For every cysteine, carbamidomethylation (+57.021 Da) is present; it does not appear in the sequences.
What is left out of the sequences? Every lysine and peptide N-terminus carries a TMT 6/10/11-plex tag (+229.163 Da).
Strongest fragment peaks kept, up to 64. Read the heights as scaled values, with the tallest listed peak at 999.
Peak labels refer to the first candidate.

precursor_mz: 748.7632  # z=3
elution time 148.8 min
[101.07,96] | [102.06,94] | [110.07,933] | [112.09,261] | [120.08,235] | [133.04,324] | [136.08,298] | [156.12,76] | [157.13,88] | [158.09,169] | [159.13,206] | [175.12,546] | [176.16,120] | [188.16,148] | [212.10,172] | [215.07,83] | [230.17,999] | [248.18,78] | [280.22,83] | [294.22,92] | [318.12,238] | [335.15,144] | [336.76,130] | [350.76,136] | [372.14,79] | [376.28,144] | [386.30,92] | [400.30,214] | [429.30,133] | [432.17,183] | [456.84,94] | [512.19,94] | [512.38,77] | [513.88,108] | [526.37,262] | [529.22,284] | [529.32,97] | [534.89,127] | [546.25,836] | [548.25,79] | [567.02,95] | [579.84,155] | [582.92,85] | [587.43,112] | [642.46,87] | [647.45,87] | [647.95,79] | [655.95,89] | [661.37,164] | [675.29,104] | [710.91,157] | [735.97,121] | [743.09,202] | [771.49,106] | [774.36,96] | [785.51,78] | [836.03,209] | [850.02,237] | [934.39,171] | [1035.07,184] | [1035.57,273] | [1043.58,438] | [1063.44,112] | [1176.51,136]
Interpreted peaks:
175.12: y1
335.15: y2
546.25: y4
675.29: y5
774.36: y6
934.39: y7
1063.44: y8
1176.51: y9
587.43: b1
294.22: b1 2+
350.76: b2 2+
400.30: b3 2+
456.84: b4 2+
534.89: b5 2+
655.95: b7 2+
735.97: b8 2+
785.51: b9 2+
850.02: b10 2+
158.09: y1-NH3
318.12: y2-NH3
432.17: y3-NH3
529.22: y4-NH3
526.37: b5-NH3 2+
582.92: b6-NH3 2+
743.09: precursor-NH3 3+
212.10: internal-PN
372.14: internal-PNC
102.06: imm. E
112.09: imm. R-NH3
133.04: imm. C(cam)
230.17: cleaved tag
Proposed sequence: KIVLRLECVEPNCR
Estimated confidence: very high
Chemical formula: C91[13C]8H172N26[15N]2O26S2
Calculated monoisotopic mass: 2243.2648 Da
Precursor error: +1.3 ppm
Intensity explained: 56%
Cleavages seen: 12 of 13
Species: Mus musculus
Precursor neutral mass: 2243.268 Da

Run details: The sample material stems from Mus musculus. The study asks how a stem-loop in the 5' UTR of mouse Hoxa9 mRNA recruits ribosomes through rRNA expansion segment ES9S. RNA-protein complexes were pulled down with 4xS1m-aptamer fusion RNAs (Hoxa9 elements P3 and P4 in C3H/10T1/2 cell lysate; Hoxa9 IRES180 and an unrelated viral IRES in E11.5 embryo lysate) against an aptamer-only control, and quantified by TMT 6plex. Conditions of this sample: strain: C3H/10T1/2; material: cell lysate; extract: 4xS1m aptamer RNA pulldown, RNase A eluate. The sample was digested using trypsin. Instrument: LTQ Orbitrap Elite; fragmentation: HCD.